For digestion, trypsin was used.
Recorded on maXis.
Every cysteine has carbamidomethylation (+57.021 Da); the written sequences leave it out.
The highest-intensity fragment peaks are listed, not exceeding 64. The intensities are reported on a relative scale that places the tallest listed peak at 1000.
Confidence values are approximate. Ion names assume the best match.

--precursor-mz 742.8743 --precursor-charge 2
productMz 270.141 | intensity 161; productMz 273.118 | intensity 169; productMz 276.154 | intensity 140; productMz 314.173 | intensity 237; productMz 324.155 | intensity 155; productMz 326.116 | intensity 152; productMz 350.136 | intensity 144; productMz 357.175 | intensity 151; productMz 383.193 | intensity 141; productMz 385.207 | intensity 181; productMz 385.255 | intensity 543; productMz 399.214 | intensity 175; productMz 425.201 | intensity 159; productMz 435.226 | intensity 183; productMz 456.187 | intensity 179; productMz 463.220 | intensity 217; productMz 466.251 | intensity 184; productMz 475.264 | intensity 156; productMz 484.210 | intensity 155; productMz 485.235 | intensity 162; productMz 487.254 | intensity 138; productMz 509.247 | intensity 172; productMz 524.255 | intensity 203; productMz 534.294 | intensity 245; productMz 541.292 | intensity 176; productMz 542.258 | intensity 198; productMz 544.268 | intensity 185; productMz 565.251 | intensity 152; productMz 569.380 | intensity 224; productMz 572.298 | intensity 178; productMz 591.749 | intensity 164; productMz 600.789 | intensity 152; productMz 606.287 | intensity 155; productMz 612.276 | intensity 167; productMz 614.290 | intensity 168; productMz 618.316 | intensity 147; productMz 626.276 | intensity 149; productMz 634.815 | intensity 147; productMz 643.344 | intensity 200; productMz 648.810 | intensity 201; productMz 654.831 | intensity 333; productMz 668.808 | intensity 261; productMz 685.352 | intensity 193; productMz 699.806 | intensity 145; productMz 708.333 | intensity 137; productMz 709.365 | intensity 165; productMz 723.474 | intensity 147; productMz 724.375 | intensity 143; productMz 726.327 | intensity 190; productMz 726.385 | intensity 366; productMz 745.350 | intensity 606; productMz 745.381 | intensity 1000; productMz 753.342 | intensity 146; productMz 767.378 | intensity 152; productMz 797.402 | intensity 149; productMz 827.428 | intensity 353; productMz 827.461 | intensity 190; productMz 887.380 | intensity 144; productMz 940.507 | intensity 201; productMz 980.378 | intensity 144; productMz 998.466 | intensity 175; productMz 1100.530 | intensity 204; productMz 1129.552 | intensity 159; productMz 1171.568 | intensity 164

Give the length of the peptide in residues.
Residue count: 13.

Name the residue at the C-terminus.
K = lysine.

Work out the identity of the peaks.
314.173 -> b3+, 385.207 -> b4+, 524.255 -> y4-H2O+, 542.258 -> y4+, 709.365 -> y6-NH3+, 726.385 -> y6+, 827.428 -> y7+, 940.507 -> y8+, 1100.530 -> y9+, 1171.568 -> y10+

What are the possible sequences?
AIEACITAIEEHK, probability 0.99

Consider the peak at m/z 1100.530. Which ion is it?
The annotation at m/z 1100.530 is y9+, which stands for the last 9 residues (CITAIEEHK), charge 1+.

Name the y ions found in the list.
y4, y6, y7, y8, y9 and y10.

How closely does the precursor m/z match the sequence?
Calculation gives m/z 742.8743, hence an error of 0.0 ppm.